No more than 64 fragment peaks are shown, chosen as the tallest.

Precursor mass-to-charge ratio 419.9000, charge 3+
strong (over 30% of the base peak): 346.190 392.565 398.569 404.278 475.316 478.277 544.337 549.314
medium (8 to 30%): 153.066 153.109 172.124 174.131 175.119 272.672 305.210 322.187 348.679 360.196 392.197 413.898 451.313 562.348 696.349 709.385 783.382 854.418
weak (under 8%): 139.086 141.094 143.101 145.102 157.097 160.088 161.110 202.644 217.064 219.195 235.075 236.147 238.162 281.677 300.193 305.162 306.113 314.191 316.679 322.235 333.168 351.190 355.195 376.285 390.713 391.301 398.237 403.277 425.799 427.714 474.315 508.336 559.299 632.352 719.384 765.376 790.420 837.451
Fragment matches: y1 at 175.12; y2 at 322.19; y4 at 478.28; y5 at 549.31; y6 at 696.35; y6^2 at 348.68; y7 at 783.38; y7^2 at 392.20; y8 at 854.42; y8^2 at 427.71; b1 at 404.28; b2 at 475.32; b3 at 562.35; b4 at 709.39; b6 at 837.45; y2-NH3 at 305.16; y6-CH4SO at 632.35; y6-CH4SO^2 at 316.68; y7-CH4SO at 719.38; y7-H2O at 765.38; y7-CH4SO^2 at 360.20; y8-CH4SO at 790.42; b3-H2O at 544.34; a1 at 376.29; precursor-CH4SO^3 at 398.57; precursor-H2O^3 at 413.90; int GV at 157.10; int SM[+15.9949]-H2O at 217.06; int SM[+15.9949] at 235.08; int ASM[+15.9949] at 306.11; whole tag at 305.21
Proposed sequence: [+304.2054]-VASM[+15.9949]AGVFR (prob. 0.99)
Mods: an iTRAQ 8-plex tag on the N-terminus and oxidation on M4 | Calculated mass: 1256.6854 Da | Matched intensity: 73% | Cleavages seen: 8 of 8 | Taxon: Phaeodactylum tricornutum | Order not fixed by the main ion series: none

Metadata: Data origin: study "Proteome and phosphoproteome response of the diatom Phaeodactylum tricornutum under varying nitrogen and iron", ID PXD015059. The sample material stems from Phaeodactylum tricornutum. Conditions of this sample: material: cells. Digestion of the proteins employed trypsin. Data were collected on LTQ Orbitrap Velos.